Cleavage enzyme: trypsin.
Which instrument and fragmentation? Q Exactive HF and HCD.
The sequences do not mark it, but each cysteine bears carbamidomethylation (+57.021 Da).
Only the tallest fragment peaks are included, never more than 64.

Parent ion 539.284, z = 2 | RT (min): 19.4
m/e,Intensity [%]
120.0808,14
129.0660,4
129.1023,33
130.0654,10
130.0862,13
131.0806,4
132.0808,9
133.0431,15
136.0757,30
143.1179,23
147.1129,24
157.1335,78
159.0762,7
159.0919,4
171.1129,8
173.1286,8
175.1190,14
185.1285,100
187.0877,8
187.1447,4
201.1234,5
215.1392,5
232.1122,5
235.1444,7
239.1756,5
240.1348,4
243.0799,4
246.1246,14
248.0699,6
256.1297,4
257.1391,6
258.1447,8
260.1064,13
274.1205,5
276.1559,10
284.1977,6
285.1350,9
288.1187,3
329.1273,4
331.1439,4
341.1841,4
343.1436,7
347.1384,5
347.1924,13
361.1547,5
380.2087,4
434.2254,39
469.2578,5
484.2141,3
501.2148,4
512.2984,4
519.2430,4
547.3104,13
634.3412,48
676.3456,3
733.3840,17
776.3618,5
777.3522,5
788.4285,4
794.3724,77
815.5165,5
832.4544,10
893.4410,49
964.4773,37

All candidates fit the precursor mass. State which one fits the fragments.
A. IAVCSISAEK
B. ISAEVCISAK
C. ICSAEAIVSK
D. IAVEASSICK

The answer is IAVCSISAEK, option A.

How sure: near certain, 99%
Explained peaks: 185.1285: b2, 157.1335: a2, 794.3724: y7, 893.4410: y8, 634.3412: y6, 434.2254: y4, 964.4773: y9, 129.1023: y1-H2O, 147.1129: y1, 143.1179: internal-AV-CO, 133.0431: immonium C(cam), 547.3104: y5, 347.1924: y3, 130.0862: y1-NH3, 260.1064: internal-VC, 276.1559: y2, 258.1447: y2-H2O, 173.1286: internal-SI-CO, 171.1129: internal-AV, 159.0762: internal-SA, 343.1436: internal-CSI-H2O, 284.1977: b3, 248.0699: internal-CS, 201.1234: internal-SI, 232.1122: internal-VC-CO, 347.1384: internal-VCS, 776.3618: y7-H2O, 361.1547: internal-CSI, 777.3522: y7-NH3, 331.1439: internal-AVC, 329.1273: internal-VCS-H2O, 131.0806: internal-SA-CO, 288.1187: internal-SAE